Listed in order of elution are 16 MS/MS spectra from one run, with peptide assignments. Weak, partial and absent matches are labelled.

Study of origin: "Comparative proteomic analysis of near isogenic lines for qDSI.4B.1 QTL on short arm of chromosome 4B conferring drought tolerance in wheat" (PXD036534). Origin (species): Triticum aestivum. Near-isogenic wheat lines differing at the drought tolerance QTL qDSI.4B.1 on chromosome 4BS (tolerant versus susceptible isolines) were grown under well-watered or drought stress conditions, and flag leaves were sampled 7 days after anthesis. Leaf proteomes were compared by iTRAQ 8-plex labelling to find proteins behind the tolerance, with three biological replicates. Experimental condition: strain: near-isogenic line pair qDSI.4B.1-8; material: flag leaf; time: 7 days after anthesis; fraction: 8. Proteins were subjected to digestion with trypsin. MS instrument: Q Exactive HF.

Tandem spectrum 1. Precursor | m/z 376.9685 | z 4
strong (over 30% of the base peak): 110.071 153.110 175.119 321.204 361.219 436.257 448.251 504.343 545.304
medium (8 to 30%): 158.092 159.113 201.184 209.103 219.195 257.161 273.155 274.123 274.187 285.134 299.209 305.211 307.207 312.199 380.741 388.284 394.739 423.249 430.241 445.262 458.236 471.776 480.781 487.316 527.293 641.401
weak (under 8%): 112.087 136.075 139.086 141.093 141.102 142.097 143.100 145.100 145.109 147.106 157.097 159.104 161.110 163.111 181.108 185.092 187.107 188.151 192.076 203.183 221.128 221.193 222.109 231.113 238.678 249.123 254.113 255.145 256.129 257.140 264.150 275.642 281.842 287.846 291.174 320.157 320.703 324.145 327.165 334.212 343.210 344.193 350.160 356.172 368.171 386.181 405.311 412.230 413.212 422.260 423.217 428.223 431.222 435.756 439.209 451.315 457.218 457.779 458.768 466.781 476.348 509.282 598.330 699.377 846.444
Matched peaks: y1 = 175.119, y2 = 274.187, y3 = 361.219, y4 = 448.251, y5 = 545.304, y5^2 = 273.155, b2 = 504.343, b3 = 641.401, b3^2 = 321.204, b4^2 = 394.739, b5^2 = 445.262, b6^2 = 480.781, y1-NH3 = 158.092, y2-NH3 = 257.161, y3-H2O = 343.210, y3-NH3 = 344.193, y4-H2O = 430.241, y4-NH3 = 431.222, y5-H2O = 527.293, y5-H2O^2 = 264.150, y6-H2O = 598.330, y7-H2O = 699.377, y8-H2O = 846.444, b2-NH3 = 487.316, b3-H2O^2 = 312.199, b5-H2O^2 = 436.257, b6-H2O^2 = 471.776, a1 = 405.311, a2 = 476.348, internal PS-CO = 157.097, internal SV-CO = 159.113, internal AH-CO = 181.108, internal PS = 185.092, internal SV = 187.107, internal AH = 209.103, internal FT-CO = 221.128, internal FT-H2O = 231.113, internal FT = 249.123, internal APS = 256.129, internal HF-CO = 257.140, internal HF = 285.134, internal FTA = 320.157, internal AHF = 356.172, internal HFT-H2O = 368.171, internal HFT = 386.181, internal AHFT = 457.218, Imm-H = 110.071, Imm-R-NH3 = 112.087, cleaved tag = 305.211
Plausible peptides:
1) (itraq8)-KAHFTAPSSVR (0.60)
2) K(itraq8)AHFTAPSSVR (0.35)
Precursor neutral mass: 1503.845 Da

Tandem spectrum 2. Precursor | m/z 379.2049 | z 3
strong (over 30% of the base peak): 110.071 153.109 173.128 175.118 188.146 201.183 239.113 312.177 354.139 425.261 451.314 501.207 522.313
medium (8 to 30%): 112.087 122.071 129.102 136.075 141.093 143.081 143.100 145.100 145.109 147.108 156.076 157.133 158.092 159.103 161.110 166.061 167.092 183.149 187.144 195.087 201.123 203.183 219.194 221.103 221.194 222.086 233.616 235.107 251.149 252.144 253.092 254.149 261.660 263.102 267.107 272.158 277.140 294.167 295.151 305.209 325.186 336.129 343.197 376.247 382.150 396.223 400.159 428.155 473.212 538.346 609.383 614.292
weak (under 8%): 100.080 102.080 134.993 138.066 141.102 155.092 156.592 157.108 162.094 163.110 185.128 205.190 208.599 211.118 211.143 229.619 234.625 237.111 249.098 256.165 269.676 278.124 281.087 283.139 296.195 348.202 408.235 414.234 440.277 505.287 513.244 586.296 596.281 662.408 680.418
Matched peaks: y1 = 175.118, y2 = 312.177, y2^2 = 156.592, y3 = 425.261, y4 = 522.313, y4^2 = 261.660, b2 = 239.113, b3 = 354.139, b4 = 501.207, b5 = 614.292, y1-H2O = 157.108, y1-NH3 = 158.092, y2-H2O = 294.167, y2-NH3 = 295.151, y3-NH3 = 408.235, y4-NH3 = 505.287, b2-H2O = 221.103, b3-H2O = 336.129, b5-H2O = 596.281, a2 = 211.118, a4 = 473.212, a5 = 586.296, internal LP-CO = 183.149, internal LP = 211.143, internal DF-CO = 235.107, internal IH = 251.149, internal HD = 253.092, internal DF = 263.102, internal PIH = 348.202, internal HDF = 400.159, internal HDFL = 513.244, Imm-H = 110.071, Imm-R-NH3 = 112.087
Plausible peptides:
1) THDFLPIHR (0.99)
Precursor neutral mass: 1134.593 Da

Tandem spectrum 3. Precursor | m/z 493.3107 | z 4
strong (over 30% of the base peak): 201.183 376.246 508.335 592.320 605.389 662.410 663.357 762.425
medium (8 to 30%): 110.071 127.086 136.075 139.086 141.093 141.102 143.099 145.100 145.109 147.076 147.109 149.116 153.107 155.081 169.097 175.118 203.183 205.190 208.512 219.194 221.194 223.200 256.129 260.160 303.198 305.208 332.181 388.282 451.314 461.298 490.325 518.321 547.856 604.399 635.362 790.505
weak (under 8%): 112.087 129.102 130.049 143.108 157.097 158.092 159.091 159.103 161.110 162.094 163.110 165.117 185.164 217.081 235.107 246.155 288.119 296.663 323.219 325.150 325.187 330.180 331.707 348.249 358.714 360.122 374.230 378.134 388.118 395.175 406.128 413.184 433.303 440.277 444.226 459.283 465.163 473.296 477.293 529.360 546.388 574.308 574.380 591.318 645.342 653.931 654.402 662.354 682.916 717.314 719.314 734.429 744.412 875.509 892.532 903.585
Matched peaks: y1 = 451.314, y2 = 508.335, y3 = 605.389, y3^2 = 303.198, y4 = 662.410, y4^2 = 331.707, y5^2 = 547.856, y6^2 = 604.399, y7^2 = 653.931, b1 = 376.246, b2 = 477.293, b3 = 592.320, b4 = 663.357, b5 = 762.425, b6 = 875.509, b7^2 = 654.402, b8^2 = 682.916, y1-H2O = 433.303, y2-H2O = 490.325, y2-NH3^2 = 246.155, b2-H2O = 459.283, b3-H2O = 574.308, b4-H2O = 645.342, b5-H2O = 744.412, a1 = 348.249, a4 = 635.362, a5 = 734.429, internal GP-CO = 127.086, internal GP = 155.081, internal TD = 217.081, internal TDA = 288.119, internal LK(itraq8) = 546.388, cleaved tag = 305.208
Plausible peptides:
1) (itraq8)-ATDAVLK(itraq8)GPGK(itraq8) via the M+1 peak (0.99)
Precursor neutral mass: 1969.214 Da (M+1 peak)

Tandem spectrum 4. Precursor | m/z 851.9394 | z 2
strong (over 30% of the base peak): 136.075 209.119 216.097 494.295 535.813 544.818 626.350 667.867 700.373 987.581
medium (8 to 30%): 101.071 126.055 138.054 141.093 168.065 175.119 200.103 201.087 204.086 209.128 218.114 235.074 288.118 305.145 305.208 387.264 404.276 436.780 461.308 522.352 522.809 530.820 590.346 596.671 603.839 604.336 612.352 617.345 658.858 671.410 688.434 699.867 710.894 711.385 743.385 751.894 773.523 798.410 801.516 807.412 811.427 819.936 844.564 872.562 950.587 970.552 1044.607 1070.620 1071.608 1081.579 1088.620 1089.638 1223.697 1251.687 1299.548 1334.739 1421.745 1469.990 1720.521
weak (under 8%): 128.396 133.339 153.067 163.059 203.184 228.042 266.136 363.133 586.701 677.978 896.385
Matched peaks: y2 = 218.114, y3 = 305.145, b1 = 461.308, b3 = 688.434, b4 = 801.516, b5 = 872.562, b6 = 987.581, b6^2 = 494.295, b7 = 1088.620, b7^2 = 544.818, b8 = 1251.687, b8^2 = 626.350, b9^2 = 699.867, b10^2 = 743.385, b11^2 = 807.412, y2-H2O = 200.103, y2-NH3 = 201.087, y3-NH3 = 288.118, b3-NH3 = 671.410, b6-NH3 = 970.552, b7-H2O = 1070.620, b7-NH3 = 1071.608, b7-H2O^2 = 535.813, b8-H2O^2 = 617.345, b11-H2O^2 = 798.410, a4 = 773.523, a5 = 844.564, a8 = 1223.697, parent-CH4SO^2 = 819.936, internal SQ = 216.097, internal M(ox)S = 235.074, internal M(ox)SQ = 363.133, Imm-Q = 101.071, Imm-Y = 136.075, cleaved tag = 305.208, b9^2 isotope = 700.373
Plausible peptides:
1) (itraq8)-RVQLADTYM(ox)SQA (0.99)
Precursor neutral mass: 1701.864 Da | Specificity: one end was not made by the enzyme

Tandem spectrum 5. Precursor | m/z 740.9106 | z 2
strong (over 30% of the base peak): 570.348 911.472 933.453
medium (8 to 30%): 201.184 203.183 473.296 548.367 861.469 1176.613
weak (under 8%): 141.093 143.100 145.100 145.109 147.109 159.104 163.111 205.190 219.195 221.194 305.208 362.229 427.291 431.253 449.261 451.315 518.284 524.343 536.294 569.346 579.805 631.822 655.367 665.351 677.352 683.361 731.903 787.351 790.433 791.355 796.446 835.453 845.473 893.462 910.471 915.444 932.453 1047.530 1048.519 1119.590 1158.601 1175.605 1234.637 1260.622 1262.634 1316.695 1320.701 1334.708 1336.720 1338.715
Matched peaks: y1 = 451.315, y2 = 548.367, y7 = 1119.590, b1 = 362.229, b2 = 449.261, b3 = 536.294, b4 = 683.361, b5 = 796.446, b6 = 933.453, b2-H2O = 431.253, b3-H2O = 518.284, b4-H2O = 665.351, b6-H2O = 915.444, a4 = 655.367, parent-H2O^2 = 731.903, cleaved tag = 305.208
Plausible peptides:
1) (itraq8)-GSSFLDPK(itraq8) with a sodium ion in place of a proton (+21.982 Da); the site is not settled (0.90)
Precursor neutral mass: 1479.807 Da

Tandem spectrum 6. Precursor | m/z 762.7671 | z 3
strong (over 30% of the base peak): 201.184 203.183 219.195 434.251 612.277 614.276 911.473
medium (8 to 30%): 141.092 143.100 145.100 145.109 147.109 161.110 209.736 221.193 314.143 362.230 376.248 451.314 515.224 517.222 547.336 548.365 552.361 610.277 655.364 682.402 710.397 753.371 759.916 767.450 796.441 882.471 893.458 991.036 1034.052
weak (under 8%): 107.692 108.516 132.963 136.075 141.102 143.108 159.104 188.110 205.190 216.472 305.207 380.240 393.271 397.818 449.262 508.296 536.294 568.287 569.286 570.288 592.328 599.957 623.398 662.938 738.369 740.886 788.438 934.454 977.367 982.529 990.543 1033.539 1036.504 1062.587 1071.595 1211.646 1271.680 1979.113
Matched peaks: y1 = 451.314, y2 = 552.361, y3 = 623.398, y5 = 767.450, y6 = 882.471, b1 = 434.251, b2 = 547.336, b3 = 710.397, b7^2 = 759.916, a3 = 682.402, Imm-Y = 136.075
Plausible peptides:
1) (itraq8)-ELYFNK(itraq8)DGSATK(itraq8) via the M+1 peak (0.99)
Precursor neutral mass: 2285.279 Da (M+1 peak)

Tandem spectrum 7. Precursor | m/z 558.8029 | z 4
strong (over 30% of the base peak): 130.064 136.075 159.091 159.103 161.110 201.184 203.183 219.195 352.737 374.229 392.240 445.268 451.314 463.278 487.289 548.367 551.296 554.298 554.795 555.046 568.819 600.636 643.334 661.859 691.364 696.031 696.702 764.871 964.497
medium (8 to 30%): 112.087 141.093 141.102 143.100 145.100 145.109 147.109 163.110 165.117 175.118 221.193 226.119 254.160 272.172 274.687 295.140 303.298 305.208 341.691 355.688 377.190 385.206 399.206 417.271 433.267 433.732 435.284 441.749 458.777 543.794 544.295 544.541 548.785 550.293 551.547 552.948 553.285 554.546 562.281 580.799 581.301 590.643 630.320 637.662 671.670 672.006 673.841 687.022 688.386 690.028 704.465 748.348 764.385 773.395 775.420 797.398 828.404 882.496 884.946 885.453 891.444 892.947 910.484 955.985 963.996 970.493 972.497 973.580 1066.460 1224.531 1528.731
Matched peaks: none made
Plausible peptides: no reliable match
Precursor neutral mass: 2231.182 Da

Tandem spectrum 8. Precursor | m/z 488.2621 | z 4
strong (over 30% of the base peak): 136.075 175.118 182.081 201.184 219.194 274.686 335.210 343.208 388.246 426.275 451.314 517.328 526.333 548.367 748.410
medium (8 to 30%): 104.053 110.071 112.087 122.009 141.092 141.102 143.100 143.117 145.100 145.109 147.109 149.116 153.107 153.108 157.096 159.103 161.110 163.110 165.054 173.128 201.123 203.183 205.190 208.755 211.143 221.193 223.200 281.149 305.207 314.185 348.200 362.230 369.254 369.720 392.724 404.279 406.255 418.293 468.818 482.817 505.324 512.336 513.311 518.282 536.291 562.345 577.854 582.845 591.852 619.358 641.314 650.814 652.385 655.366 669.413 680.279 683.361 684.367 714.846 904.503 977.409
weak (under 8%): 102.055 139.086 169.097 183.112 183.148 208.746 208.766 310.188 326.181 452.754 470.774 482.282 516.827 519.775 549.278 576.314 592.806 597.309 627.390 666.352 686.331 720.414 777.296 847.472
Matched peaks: y1 = 175.118, y3 = 343.208, y6 = 669.413, y6^2 = 335.210, y7^2 = 392.724, y8^2 = 470.774, y8^3 = 314.185, b1 = 406.255, b2 = 505.324, b3 = 562.345, b9^2 = 641.314, y3-NH3 = 326.181, y4-NH3 = 482.282, y6-NH3 = 652.385, y9-NH3^2 = 519.775, y10-NH3^2 = 576.314, y11-NH3^2 = 650.814, y12-NH3^2 = 686.331, y13-NH3^2 = 714.846, Imm-R-NH3 = 112.087
Plausible peptides:
1) (itraq8)-TVGAC(mmts)LDRN(deam)GLRPAR (0.99)
Precursor neutral mass: 1949.019 Da

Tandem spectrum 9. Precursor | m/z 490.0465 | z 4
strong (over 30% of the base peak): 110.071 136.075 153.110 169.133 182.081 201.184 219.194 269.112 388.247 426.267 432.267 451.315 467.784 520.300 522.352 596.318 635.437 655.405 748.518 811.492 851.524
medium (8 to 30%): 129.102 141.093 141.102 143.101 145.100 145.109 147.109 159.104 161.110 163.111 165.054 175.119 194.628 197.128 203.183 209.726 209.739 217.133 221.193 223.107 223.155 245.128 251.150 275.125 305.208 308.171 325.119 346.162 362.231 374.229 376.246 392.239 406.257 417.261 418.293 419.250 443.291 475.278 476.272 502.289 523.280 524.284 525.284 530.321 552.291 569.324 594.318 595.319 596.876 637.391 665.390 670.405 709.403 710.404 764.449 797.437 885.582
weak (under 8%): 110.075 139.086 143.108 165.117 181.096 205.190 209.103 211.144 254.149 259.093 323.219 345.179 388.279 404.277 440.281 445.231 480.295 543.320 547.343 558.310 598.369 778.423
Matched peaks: y1 = 451.315, y2 = 522.352, y3 = 635.437, y4 = 748.518, y5 = 885.582, y5^2 = 443.291, y7^2 = 547.343, y8^2 = 596.876, y9^2 = 670.405, b1 = 406.257, b2 = 520.300, b2-H2O = 502.289, b8-NH3^2 = 596.318, b10-NH3^2 = 709.403, internal VAH = 308.171, internal AHH = 346.162, internal VAHH = 445.231, internal PFVAH = 552.291, Imm-H = 110.071, cleaved tag = 305.208
Plausible peptides:
1) (itraq8)-TNPFVAHHLLAK(itraq8) via the M+1 peak (0.99)
Precursor neutral mass: 1956.157 Da (M+1 peak)

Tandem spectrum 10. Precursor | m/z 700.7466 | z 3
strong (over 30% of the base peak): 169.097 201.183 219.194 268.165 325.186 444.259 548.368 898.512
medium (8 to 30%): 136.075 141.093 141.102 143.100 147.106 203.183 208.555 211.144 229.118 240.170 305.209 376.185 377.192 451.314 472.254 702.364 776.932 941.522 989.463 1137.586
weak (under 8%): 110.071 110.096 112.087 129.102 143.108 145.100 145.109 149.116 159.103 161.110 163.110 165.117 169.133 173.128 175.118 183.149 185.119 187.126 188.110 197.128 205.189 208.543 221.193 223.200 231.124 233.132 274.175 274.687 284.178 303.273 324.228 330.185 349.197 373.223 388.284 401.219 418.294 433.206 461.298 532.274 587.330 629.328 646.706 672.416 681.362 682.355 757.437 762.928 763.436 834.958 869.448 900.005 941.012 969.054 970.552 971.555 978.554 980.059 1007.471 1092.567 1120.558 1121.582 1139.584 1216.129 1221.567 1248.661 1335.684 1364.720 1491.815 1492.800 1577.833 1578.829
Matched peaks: y1 = 451.314, y2 = 548.368, y2^2 = 274.687, b3 = 377.192, b5 = 587.330, b7 = 757.437, b9 = 1007.471, b10 = 1120.558, b11^2 = 776.932, b4-NH3^2 = 229.118, b9-H2O = 989.463, a3 = 349.197, a10 = 1092.567, Imm-R-NH3 = 112.087, Imm-Y = 136.075, cleaved tag = 305.209
Plausible peptides:
1) YGRPLLGC(mmts)TIK(itraq8)PK(itraq8) (0.99)
Precursor neutral mass: 2099.218 Da

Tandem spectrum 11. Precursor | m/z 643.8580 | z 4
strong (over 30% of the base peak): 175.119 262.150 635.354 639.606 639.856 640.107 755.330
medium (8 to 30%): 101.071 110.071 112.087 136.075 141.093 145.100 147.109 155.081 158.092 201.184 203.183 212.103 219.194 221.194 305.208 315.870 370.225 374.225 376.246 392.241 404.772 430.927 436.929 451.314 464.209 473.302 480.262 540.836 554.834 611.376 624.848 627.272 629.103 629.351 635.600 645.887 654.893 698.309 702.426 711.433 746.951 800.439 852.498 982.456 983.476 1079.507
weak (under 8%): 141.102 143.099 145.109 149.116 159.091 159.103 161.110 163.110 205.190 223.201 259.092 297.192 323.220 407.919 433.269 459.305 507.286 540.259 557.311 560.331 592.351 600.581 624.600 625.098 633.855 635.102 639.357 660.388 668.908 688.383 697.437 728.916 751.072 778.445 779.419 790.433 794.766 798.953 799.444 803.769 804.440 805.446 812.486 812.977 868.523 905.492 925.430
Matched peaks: y1 = 175.119, y2 = 262.150, y4 = 464.209, y5 = 627.272, y6 = 698.309, y7 = 755.330, y9 = 925.430, y10 = 982.456, y11 = 1079.507, y11^2 = 540.259, b1 = 376.246, b2^2 = 404.772, b3^2 = 473.302, b3^3 = 315.870, b4^2 = 554.834, b4^3 = 370.225, b5^2 = 611.376, b5^3 = 407.919, b6^2 = 654.893, b6^3 = 436.929, b7^2 = 711.433, b8^2 = 746.951, b11^2 = 852.498, y1-NH3 = 158.092, b6-H2O^2 = 645.887, b7-H2O^2 = 702.426, parent-NH3^4 = 639.357, internal PGG = 212.103, Imm-H = 110.071, Imm-R-NH3 = 112.087, Imm-Y = 136.075, cleaved tag = 305.208, parent-NH3^4 isotope = 639.606, parent-NH3^4 2nd isotope = 639.856, parent-NH3^4 3rd isotope = 640.107
Plausible peptides:
1) (itraq8)-AK(itraq8)HYLSLAPGGLGAYSDSR via the M+1 peak (0.99)
Precursor neutral mass: 2571.403 Da (M+1 peak)

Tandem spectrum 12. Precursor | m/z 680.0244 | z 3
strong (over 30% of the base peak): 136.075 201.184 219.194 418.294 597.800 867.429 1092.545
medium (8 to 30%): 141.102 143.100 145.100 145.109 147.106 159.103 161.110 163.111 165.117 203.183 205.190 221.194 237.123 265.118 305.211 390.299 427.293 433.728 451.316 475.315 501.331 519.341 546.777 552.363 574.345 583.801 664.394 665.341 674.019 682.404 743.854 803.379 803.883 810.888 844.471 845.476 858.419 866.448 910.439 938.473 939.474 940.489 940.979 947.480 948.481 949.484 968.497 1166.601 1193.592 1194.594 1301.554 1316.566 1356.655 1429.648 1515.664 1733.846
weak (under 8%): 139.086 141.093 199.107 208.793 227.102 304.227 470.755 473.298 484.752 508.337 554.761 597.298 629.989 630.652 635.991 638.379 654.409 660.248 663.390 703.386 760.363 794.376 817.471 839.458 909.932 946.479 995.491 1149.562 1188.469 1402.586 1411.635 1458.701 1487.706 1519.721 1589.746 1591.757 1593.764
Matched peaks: y1 = 451.316, y2 = 552.363, y3 = 703.386, y4 = 866.448, y4^2 = 433.728, y5 = 995.491, y6 = 1092.545, y6^2 = 546.777, y7 = 1193.592, y7^2 = 597.298, y8 = 1356.655, y9 = 1519.721, y9^2 = 760.363, y10^2 = 810.888, b1 = 418.294, b2 = 519.341, b3 = 682.404, b4 = 845.476, b2-H2O = 501.331, b3-H2O = 664.394, a1 = 390.299, a3 = 654.409, a4 = 817.471, parent-H2O^3 = 674.019, Imm-Y = 136.075, cleaved tag = 305.211, y7 isotope = 1194.594
Plausible peptides:
1) (itraq8)-LTYYTPEYETK(itraq8) and a sodium ion in place of a proton (+21.982 Da), position not fixed by the fragments (0.90)
Precursor neutral mass: 2037.051 Da

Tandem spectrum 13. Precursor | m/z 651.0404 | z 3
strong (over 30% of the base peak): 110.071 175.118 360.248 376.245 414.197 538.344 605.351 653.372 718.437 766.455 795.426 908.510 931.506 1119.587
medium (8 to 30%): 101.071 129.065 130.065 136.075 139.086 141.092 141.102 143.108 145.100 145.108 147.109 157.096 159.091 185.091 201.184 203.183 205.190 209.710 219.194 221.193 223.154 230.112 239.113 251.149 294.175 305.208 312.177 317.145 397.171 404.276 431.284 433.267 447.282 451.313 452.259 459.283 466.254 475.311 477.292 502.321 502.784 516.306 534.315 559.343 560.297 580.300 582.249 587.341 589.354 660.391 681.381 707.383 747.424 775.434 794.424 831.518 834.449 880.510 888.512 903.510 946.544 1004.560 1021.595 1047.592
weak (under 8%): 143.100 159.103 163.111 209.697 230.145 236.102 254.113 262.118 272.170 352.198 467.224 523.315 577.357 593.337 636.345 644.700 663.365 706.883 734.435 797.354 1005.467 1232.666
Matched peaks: y1 = 175.118, y2 = 312.177, y4 = 538.344, y5 = 653.372, y6 = 766.455, y7 = 903.510, y7^2 = 452.259, y8 = 1004.560, y8^2 = 502.784, y9 = 1119.587, y9^2 = 560.297, y10 = 1232.666, b1 = 376.245, b2 = 477.292, b3 = 605.351, b4 = 718.437, b5 = 831.518, b6 = 946.544, b7 = 1047.592, b10^2 = 706.883, y5-NH3 = 636.345, b2-H2O = 459.283, b3-H2O = 587.341, a3 = 577.357, parent-H2O^3 = 644.700, internal THI = 352.198, internal IN(deam)TH = 467.224, Imm-Q = 101.071, Imm-H = 110.071, b10^2 isotope = 707.383
Plausible peptides:
1) (itraq8)-ATQIIN(deam)THIDILHR via the M+1 peak (0.90)
Precursor neutral mass: 1950.099 Da (M+1 peak)

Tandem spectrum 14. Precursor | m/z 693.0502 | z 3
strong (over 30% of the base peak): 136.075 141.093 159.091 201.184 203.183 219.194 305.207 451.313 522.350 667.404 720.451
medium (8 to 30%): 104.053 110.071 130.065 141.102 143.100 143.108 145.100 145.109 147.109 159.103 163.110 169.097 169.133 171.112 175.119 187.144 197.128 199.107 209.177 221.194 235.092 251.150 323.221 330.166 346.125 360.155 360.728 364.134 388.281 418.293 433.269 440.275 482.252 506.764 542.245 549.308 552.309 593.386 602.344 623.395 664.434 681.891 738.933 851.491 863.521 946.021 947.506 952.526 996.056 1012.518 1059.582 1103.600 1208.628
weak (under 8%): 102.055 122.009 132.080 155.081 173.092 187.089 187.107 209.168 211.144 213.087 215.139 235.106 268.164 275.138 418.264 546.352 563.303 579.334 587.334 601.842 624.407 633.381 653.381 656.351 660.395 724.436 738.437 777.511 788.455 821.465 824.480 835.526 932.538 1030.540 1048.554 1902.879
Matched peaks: y1 = 451.313, y2 = 522.350, y3 = 623.395, y4 = 720.451, y4^2 = 360.728, y5 = 851.491, y6 = 952.526, b3 = 667.404, b5 = 863.521, b6 = 1012.518, b6^2 = 506.764, b7^2 = 563.303, b2-NH3 = 579.334, b8-H2O = 1208.628, a5 = 835.526, internal APV = 268.164, internal PVC(mmts) = 346.125, internal C(mmts)IT = 364.134, Imm-M = 104.053, Imm-Y = 136.075
Plausible peptides:
1) K(itraq8)YAPVC(mmts)ITMPTAK(itraq8) (0.90)
2) (itraq8)-KYAPVC(mmts)ITMPTAK(itraq8) (0.05)
Precursor neutral mass: 2076.129 Da

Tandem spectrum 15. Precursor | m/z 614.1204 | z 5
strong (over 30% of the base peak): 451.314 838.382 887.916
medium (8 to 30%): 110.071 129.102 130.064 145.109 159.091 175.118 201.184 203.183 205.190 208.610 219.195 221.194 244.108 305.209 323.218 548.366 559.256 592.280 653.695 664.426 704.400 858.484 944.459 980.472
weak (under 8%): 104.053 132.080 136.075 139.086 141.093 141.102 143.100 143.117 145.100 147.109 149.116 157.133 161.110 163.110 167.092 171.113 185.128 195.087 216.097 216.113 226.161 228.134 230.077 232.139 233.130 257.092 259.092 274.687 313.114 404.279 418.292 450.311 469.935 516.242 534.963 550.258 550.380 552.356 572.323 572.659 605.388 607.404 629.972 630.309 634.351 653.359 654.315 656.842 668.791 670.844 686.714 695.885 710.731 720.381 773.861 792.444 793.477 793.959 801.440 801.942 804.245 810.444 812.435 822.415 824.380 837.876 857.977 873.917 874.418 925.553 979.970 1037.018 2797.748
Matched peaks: y1 = 451.314, y1^2 = 226.161, y2 = 550.380, y3 = 607.404, y4 = 664.426, b9^2 = 668.791, b11^2 = 773.861, b11^3 = 516.242, b12^2 = 838.382, b12^3 = 559.256, b13^2 = 887.916, b13^3 = 592.280, b14^2 = 944.459, b14^3 = 629.972, b15^2 = 979.970, internal TGG = 216.097, Imm-H = 110.071, Imm-W = 159.091, cleaved tag = 305.209, b14^3 isotope = 630.309, b15^2 isotope = 980.472
Plausible peptides:
1) (itraq8)-C(mmts)WHGRGDSSPLEVIAINDTGGVK(itraq8) via the M+1 peak (0.90)
Precursor neutral mass: 3065.566 Da (M+1 peak)

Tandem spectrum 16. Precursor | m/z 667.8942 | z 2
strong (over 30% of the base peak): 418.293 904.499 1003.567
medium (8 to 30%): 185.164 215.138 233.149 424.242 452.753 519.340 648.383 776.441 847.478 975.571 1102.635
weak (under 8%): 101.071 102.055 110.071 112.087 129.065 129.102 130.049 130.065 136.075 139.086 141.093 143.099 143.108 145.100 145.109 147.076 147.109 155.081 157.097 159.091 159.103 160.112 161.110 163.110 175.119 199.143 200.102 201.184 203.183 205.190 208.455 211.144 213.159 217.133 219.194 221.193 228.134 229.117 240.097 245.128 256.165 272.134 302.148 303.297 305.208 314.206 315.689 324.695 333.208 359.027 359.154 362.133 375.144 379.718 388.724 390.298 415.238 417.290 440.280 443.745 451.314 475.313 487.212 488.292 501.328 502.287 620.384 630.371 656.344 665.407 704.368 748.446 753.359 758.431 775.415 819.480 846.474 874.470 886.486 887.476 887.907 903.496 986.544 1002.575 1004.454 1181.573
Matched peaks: y2 = 233.149, b1 = 418.293, b2 = 519.340, b3 = 648.383, b4 = 776.441, b5 = 847.478, b6 = 904.499, b7 = 1003.567, b8 = 1102.635, y1-H2O = 102.055, y2-H2O = 215.138, y3-H2O = 314.206, b2-H2O = 501.328, b3-H2O = 630.371, b4-H2O = 758.431, b6-H2O = 886.486, b6-NH3 = 887.476, b7-NH3 = 986.544, a1 = 390.298, a3 = 620.384, a4 = 748.446, a5 = 819.480, a7 = 975.571, internal AG = 129.065, internal GV-CO = 129.102, internal GV = 157.097, internal VL-CO = 185.164, internal VV = 199.143, internal QA = 200.102, internal VL = 213.159, internal AGV = 228.134, internal GVV = 256.165, internal TEQ = 359.154, Imm-Q = 101.071, cleaved tag = 305.208
Plausible peptides:
1) (itraq8)-ITEQAGVVLT (0.99)
Precursor neutral mass: 1333.774 Da | Specificity: one end was not made by the enzyme